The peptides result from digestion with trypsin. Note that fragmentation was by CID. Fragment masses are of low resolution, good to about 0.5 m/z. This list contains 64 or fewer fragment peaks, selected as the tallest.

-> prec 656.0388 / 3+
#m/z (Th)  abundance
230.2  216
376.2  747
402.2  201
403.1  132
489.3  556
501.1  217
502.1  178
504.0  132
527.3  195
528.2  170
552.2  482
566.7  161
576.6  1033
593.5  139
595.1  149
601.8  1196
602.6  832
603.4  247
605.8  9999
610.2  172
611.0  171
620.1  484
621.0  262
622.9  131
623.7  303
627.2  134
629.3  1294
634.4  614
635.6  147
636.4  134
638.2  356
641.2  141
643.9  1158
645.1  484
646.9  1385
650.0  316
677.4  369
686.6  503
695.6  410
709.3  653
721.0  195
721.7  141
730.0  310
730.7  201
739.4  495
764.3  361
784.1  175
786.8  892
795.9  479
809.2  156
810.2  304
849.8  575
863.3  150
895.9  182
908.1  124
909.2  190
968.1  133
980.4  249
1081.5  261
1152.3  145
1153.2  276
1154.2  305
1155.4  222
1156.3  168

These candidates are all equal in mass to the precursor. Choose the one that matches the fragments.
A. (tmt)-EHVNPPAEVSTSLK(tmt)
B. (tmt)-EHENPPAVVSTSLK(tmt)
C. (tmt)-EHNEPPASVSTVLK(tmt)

A, (tmt)-EHVNPPAEVSTSLK(tmt).

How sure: 99%
Annotation:
376.2: y1
489.3: y2
677.4: y4
629.3: y10^2
709.3: b4
552.2: b8^2
601.8: b9^2
739.4: b12^2
786.8: b13-H2O^2